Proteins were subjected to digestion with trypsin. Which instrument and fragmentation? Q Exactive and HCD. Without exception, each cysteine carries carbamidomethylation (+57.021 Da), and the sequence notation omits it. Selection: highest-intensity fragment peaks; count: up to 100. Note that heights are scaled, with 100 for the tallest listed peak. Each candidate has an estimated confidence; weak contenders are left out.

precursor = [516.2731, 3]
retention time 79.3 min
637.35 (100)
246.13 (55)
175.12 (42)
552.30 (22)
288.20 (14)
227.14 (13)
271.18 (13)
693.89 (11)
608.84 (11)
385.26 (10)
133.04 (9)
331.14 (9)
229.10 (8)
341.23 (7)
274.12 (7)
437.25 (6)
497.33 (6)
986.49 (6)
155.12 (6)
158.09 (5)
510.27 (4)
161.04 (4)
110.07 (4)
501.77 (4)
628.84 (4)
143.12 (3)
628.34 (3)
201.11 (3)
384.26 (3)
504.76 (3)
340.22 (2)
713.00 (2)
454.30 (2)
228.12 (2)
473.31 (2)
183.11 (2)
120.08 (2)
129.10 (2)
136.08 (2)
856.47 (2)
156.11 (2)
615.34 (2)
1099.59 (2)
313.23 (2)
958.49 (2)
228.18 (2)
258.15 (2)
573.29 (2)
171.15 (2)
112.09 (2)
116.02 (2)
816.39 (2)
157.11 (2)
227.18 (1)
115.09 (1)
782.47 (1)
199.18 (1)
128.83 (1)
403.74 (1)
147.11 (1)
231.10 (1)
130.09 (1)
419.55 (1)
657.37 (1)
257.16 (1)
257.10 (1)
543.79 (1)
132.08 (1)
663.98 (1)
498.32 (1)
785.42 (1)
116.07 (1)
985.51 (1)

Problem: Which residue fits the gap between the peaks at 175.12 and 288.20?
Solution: Taking the difference yields 113.08, in agreement with leucine or isoleucine (L/I), residue mass 113.08.

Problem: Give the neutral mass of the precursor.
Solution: Take the m/z, subtract 1.00728, multiply what remains by 3, and you get 1545.797 Da.

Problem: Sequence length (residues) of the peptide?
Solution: Residue count: 13.

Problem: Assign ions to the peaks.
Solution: 175.12 [y1 +R], 288.20 [y2 +L], 437.25 [y7++], 501.77 [y8++ +E], 552.30 [y9++ +T], 608.84 [y10++ +L], 637.35 [y11++ +G], 693.89 [y12++ +L], 274.12 [b2 +CL], 331.14 [b3 +G], 157.11 [y1-H2O], 158.09 [y1-NH3], 271.18 [y2-NH3], 657.37 [y5-NH3], 785.42 [y6-NH3], 856.47 [y7-NH3], 985.51 [y8-NH3], 543.79 [y9-NH3++], 628.34 [y11-H2O++], 628.84 [y11-NH3++], 133.04 [a1], 246.13 [a2], 510.27 [precursor-H2O+++], 231.10 [internal TE], 112.09 [imm(R-NH3)]

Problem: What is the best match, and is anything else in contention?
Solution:
1. CLGLTEAQTRELR [99%]

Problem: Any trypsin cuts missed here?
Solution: Number missed: 1, directly after R10.

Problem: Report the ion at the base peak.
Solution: m/z 637.35, ion y11++, the last 11 residues (GLTEAQTRELR), charge 2+.

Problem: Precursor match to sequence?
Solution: The calculated value is m/z 516.2717, and the resulting error is +2.7 ppm.

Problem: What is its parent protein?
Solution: Carbamoyl-phosphate synthase [ammonia], mitochondrial (Cps1, Q8C196), residues 920 to 932.